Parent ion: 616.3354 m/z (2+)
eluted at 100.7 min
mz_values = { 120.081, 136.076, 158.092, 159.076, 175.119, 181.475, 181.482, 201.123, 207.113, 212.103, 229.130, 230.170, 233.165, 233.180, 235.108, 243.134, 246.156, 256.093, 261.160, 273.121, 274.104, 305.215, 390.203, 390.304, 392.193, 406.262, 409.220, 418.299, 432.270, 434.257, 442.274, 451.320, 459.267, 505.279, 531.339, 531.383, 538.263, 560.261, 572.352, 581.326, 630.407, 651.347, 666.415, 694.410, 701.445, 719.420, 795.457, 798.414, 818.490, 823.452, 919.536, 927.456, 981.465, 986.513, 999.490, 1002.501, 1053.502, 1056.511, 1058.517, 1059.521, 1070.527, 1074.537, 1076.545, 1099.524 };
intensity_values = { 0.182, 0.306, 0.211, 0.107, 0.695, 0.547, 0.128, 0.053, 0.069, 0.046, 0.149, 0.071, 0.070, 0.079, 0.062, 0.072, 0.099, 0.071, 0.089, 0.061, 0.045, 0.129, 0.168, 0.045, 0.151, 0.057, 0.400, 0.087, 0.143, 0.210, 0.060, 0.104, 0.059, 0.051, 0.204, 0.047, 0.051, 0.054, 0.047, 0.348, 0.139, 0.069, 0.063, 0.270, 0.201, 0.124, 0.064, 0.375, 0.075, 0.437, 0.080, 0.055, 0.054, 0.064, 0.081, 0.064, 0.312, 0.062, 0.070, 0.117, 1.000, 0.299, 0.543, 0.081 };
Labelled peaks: y1+ = 175.119, y2+ = 246.156, y3+ = 409.220, y4+ = 538.263, y5+ = 651.347, y6+ = 798.414, b1+ = 434.257, b2+ = 581.326, b3+ = 694.410, b4+ = 823.452, b5+ = 986.513, y1-NH3+ = 158.092, y2-NH3+ = 229.130, y3-NH3+ = 392.193, a1+ = 406.262, a3+ = 666.415, a4+ = 795.457, int YA-CO = 207.113, int FL-CO = 233.165, int YA = 235.108, int LE = 243.134, int FL = 261.160, int FLE = 390.203, F immonium = 120.081, Y immonium = 136.076, intact tag = 305.215
Assignment: (+304.21)-EFLEYAR
Certainty: firm, 99%
Modifications: a TMTpro tag on the N-terminus | Elemental formula: C51[13C]7H87N11[15N]2O16 | Error: -0.6 ppm | Share of listed intensity explained: 47% | Backbone bonds with an ion: 6 of 6 | Protein: Large ribosomal subunit protein mL45 (Mrpl45, Q9D0Q7) | Protein's organism: Mus musculus | Observed mass: 1230.656 Da | Order not shown by the fragments: none

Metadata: The study's record names Homo sapiens and Mus musculus. Urea lysis, reduction and alkylation, methanol-chloroform precipitation, Lys-C/trypsin digestion, TMTpro 16-plex labelling, high-pH reverse-phase fractionation into 20 pooled fractions, LC-MS/MS on an Orbitrap Eclipse. Experimental condition: run type: fraction series; material: hippocampus; tmt channels: wild type and Crbn knockout mice (4 each); fraction: 4. Enzymatic digestion was performed using trypsin. Peptides were fragmented with HCD and the spectra were recorded on Orbitrap Eclipse.